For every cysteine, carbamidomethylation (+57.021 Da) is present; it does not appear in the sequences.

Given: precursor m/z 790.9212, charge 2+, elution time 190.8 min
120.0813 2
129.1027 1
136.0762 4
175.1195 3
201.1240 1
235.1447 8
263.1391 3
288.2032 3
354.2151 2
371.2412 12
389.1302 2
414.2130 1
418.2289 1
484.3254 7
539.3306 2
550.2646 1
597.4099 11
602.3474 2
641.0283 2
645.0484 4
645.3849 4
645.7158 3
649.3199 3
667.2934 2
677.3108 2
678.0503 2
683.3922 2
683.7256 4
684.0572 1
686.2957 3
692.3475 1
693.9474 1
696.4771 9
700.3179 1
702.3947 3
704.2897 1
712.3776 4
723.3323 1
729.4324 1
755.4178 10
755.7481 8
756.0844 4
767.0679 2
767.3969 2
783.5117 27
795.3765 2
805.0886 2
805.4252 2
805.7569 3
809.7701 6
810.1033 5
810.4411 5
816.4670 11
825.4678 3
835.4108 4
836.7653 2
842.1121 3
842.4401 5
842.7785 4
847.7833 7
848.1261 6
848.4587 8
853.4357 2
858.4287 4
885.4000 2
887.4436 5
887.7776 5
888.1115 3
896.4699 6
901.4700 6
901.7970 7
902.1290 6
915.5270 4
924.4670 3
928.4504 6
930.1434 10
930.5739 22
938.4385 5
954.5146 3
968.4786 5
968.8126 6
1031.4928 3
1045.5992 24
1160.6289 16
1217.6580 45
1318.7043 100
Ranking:
  YVTGDDFSVIIPVR (prob. 0.99)
Modified residues: none
Theoretical neutral mass: 1579.8246 Da
Mass error: +2.0 ppm
Explained intensity: 54%
From protein: Putative polypeptide n-acetylgalactosaminyltransferase 12 (BN1205_075690, B6KBA7)
Location: 148-161
Protein's organism: Toxoplasma gondii
Residues whose order the peaks leave open: Y1-V2, P12-V13
Peak annotations: 175.1195 -> y1 +R; 371.2412 -> y3 +PV; 484.3254 -> y4 +I; 597.4099 -> y5 +I; 696.4771 -> y6 +V; 783.5117 -> y7 +S; 930.5739 -> y8 +F; 1045.5992 -> y9 +D; 1160.6289 -> y10 +D; 1217.6580 -> y11 +G; 1318.7043 -> y12 +T; 263.1391 -> b2 +YV; 354.2151 -> y3-NH3; 235.1447 -> a2; 201.1240 -> internal VT; 389.1302 -> internal TGDD; 120.0813 -> imm(F); 136.0762 -> imm(Y)

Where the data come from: Species listed for the study: Homo sapiens and Toxoplasma gondii RH. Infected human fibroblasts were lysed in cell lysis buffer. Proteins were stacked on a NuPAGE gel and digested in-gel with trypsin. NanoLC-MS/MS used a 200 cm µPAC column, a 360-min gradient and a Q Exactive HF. Sample details: strain: RH AP2XII-1 mAID / AP2XI-2 mAID; material: infected human foreskin fibroblast cells; genotype: AP2XII-1 and AP2XI-2 conditional double knockdown (auxin-inducible degron); treatment: indole-3-acetic acid (AP2 depletion); time: 48 h; medium: DMEM with 10% fetal bovine serum. Cleavage enzyme: trypsin. The instrument used was Q Exactive HF.